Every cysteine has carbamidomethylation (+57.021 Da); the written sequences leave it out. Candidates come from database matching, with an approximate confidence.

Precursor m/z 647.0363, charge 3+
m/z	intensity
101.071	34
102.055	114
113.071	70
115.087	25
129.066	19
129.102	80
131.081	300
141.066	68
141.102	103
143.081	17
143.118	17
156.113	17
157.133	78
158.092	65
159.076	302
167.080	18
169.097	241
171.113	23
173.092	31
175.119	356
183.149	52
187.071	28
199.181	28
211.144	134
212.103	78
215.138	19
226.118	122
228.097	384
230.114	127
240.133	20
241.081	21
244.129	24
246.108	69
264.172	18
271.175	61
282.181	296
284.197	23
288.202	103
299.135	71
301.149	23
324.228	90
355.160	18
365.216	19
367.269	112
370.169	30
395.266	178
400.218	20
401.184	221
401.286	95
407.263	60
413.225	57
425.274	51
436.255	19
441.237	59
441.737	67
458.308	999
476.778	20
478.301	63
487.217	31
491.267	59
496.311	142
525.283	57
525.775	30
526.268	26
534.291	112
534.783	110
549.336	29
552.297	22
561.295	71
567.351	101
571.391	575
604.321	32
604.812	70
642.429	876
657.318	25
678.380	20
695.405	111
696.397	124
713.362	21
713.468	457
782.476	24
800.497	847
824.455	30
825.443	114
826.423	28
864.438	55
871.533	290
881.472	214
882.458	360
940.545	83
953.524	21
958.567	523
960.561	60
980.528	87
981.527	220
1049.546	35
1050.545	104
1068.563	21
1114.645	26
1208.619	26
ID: APLITAQ(deam)EGVSASAALGLLR, 90%
Modifications: deamidation on Q7; Formula: C85H147N23O28; Monoisotopic mass: 1938.0786 Da; Matched intensity: 81%; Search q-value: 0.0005; Measured neutral mass: 1938.087 Da; Order not fixed by the main ion series: A1-P2
Fragment ions: y1 (175.12) | y2 (288.20) | y3 (401.29) | y4 (458.31) | y5 (571.39) | y6 (642.43) | y7 (713.47) | y8 (800.50) | y9 (871.53) | y10 (958.57) | y12 (1114.65) | b2 (169.10) | b3 (282.18) | b4 (395.27) | b5 (496.31) | b6 (567.35) | b7 (696.40) | b8 (825.44) | b9 (882.46) | b10 (981.53) | b11 (1068.56) | y1-NH3 (158.09) | y2-NH3 (271.18) | y8-H2O (782.48) | y10-H2O (940.55) | b3-H2O (264.17) | b5-H2O (478.30) | b6-H2O (549.34) | b7-H2O (678.38) | b9-H2O (864.44) | b11-H2O (1050.55) | b13-H2O (1208.62) | a2 (141.10) | a4 (367.27) | a10 (953.52) | int AA-CO (115.09) | int SA-CO (131.08) | int SA-H2O (141.07) | int AA (143.08) | int LG-CO (143.12) | int SA (159.08) | int LG (171.11) | int TA (173.09) | int PL-CO (183.15) | int EG (187.07) | int PL (211.14) | int ASA-H2O (212.10) | int IT (215.14) | int GVS-H2O (226.12) | int SAS-H2O (228.10) | int ASA (230.11) | int GVS (244.13) | int SAS (246.11) | int LGL (284.20) | int ASAA (301.15) | int PLI (324.23) | int PLIT (425.27) | immonium E (102.06)

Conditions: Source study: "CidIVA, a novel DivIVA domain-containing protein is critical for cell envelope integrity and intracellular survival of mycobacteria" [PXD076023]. Experimental condition: organism: Mycobacterium smegmatis; material: cell lysate immunoprecipitate; treatment: anti-FLAG pull-down; time: 12 h growth. Digestion: trypsin. Fragment spectra were generated by HCD and measured on orbitrap.